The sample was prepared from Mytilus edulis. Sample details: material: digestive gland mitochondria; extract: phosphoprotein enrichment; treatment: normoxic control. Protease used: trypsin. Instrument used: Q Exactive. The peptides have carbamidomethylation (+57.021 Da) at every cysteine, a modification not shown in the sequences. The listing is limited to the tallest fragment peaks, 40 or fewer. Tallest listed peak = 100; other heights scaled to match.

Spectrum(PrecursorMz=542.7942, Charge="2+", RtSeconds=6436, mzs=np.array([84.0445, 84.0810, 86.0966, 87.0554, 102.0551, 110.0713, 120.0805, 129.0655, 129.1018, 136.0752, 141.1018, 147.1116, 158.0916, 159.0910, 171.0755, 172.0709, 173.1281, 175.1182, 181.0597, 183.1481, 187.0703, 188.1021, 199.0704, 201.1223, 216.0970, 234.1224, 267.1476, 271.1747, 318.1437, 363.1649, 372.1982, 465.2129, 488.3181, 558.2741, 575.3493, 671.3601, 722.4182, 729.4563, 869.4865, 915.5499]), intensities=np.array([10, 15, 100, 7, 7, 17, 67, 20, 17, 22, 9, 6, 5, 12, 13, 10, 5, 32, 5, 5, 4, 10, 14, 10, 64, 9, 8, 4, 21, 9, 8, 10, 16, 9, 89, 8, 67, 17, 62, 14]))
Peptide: TNFFSSLLR
Estimated confidence: 0.99
PTMs: none | Chemical formula: C50H77N13O14 | Theoretical neutral mass: 1083.5713 Da | Backbone bonds with an ion: 5 of 8 | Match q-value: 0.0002 | Precursor neutral mass: 1083.574 Da | Residues the ladder does not order: T1-N2, S6-L8
Matched peaks: [(175.1182, "y1"), (488.3181, "y4"), (575.3493, "y5"), (722.4182, "y6"), (869.4865, "y7"), (216.0970, "b2"), (363.1649, "b3"), (158.0916, "y1-NH3"), (271.1747, "y2-NH3"), (199.0704, "b2-NH3"), (188.1021, "a2"), (173.1281, "SL-CO internal"), (201.1223, "SL internal"), (86.0966, "imm(L/I)"), (87.0554, "imm(N)"), (120.0805, "imm(F)")]